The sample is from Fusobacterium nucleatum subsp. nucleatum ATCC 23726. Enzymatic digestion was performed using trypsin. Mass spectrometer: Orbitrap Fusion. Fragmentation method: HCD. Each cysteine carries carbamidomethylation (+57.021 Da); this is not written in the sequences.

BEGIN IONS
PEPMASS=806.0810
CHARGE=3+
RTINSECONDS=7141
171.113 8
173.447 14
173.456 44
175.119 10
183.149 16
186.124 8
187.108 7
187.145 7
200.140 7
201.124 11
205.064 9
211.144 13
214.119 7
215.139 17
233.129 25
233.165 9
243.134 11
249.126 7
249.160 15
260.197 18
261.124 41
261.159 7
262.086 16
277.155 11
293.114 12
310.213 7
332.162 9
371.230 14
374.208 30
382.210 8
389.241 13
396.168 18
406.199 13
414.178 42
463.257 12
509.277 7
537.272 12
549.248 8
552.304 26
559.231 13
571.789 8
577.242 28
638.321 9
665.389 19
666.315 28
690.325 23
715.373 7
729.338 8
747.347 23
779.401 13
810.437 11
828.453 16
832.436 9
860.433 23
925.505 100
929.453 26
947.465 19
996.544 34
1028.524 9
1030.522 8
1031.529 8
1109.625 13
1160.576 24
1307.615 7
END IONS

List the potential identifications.
EFHYIGLSVGGM[Oxidation]LAPYLYELK
Confidence: high, 99%
Alternative assignments: none found

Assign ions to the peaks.
- y2, 260.197
- y3, 389.241
- y4, 552.304
- y5, 665.389
- y6, 828.453
- y7, 925.505
- y7(2+), 463.257
- y8, 996.544
- y9, 1109.625
- b3, 414.178
- b4, 577.242
- b5, 690.325
- b6, 747.347
- b7, 860.433
- b8, 947.465
- b11, 1160.576
- b12, 1307.615
- y3-H2O, 371.230
- y6-H2O, 810.437
- b3-H2O, 396.168
- b4-H2O, 559.231
- b6-H2O, 729.338
- b8-H2O, 929.453
- b9-H2O, 1028.524
- b11-H2O(2+), 571.789
- a2, 249.126
- a4, 549.248
- a7, 832.436
- internal IG, 171.113
- internal SV, 187.108
- internal LS, 201.124
- internal GM[Oxidation], 205.064
- internal VGG, 214.119
- internal EL-CO, 215.139
- internal PY-CO, 233.129
- internal EL, 243.134
- internal YI-CO, 249.160
- internal PY, 261.124
- internal GGM[Oxidation], 262.086
- internal YI, 277.155
- internal YE, 293.114
- internal M[Oxidation]LA, 332.162
- internal PYL, 374.208
- internal LYE, 406.199
- internal PYLY, 537.272
- internal PYLYE, 666.315
- internal PYLYEL, 779.401

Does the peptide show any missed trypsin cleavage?
No missed cleavages.

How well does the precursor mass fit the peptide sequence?
The theoretical m/z is 806.0801, which gives an error of +1.1 ppm.

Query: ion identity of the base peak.
m/z 925.505 is y7: the last 7 residues (PYLYELK), charge 1+.

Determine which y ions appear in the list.
y2, y3, y4, y5, y6, y7, y8 and y9.